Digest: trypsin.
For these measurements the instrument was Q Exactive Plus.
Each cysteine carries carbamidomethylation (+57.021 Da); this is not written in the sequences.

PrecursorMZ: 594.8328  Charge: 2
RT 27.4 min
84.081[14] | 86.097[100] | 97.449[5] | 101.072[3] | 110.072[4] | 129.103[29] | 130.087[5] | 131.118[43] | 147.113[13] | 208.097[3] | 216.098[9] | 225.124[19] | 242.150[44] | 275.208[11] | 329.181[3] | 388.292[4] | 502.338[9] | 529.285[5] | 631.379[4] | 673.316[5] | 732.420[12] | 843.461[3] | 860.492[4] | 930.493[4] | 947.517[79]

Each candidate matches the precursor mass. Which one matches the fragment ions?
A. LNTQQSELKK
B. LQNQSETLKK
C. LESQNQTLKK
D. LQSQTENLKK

D. Number of matched b and y ions: 6 for A, 5 for B, 3 for C and 10 for D.

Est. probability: 99%
Marked peaks: 86.097 = immonium L/I; 947.517 = y8; 242.150 = b2; 129.103 = y1-H2O; 225.124 = b2-NH3; 84.081 = immonium K-NH3; 147.113 = y1; 732.420 = y6; 275.208 = y2; 502.338 = y4; 216.098 = internal-QS; 529.285 = y9-H2O²⁺; 130.087 = y1-NH3; 631.379 = y5; 930.493 = y8-NH3; 860.492 = y7; 388.292 = y3; 843.461 = y7-NH3; 329.181 = b3; 101.072 = immonium Q